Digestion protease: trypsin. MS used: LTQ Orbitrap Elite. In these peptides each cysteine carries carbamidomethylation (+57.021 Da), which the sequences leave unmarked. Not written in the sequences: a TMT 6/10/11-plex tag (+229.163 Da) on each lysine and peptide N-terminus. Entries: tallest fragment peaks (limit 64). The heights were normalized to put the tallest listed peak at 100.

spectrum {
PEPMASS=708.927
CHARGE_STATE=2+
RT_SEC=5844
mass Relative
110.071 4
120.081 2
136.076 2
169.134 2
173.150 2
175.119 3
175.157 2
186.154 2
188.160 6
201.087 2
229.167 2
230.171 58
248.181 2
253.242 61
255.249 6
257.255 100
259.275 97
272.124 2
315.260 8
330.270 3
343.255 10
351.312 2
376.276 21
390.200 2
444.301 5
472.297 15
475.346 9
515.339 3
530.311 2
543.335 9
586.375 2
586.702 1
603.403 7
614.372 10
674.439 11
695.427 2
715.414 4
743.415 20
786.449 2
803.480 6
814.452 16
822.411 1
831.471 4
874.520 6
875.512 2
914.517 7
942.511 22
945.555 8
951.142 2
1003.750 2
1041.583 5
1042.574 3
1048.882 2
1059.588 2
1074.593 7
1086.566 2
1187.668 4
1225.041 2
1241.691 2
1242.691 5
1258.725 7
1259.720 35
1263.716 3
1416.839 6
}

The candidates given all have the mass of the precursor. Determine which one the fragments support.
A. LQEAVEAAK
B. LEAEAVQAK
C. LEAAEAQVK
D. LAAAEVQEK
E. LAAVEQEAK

The answer is C.

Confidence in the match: 99%
Labelled peaks:
376.276	y1
475.346	y2
603.403	y3
674.439	y4
803.480	y5
874.520	y6
945.555	y7
1074.593	y8
343.255	b1
472.297	b2
543.335	b3
614.372	b4
743.415	b5
814.452	b6
942.511	b7
1041.583	b8
586.375	y3-NH3
315.260	a1
444.301	a2
515.339	a3
715.414	a5
914.517	a7
1416.839	p
272.124	internal-EAA
230.171	cleaved tag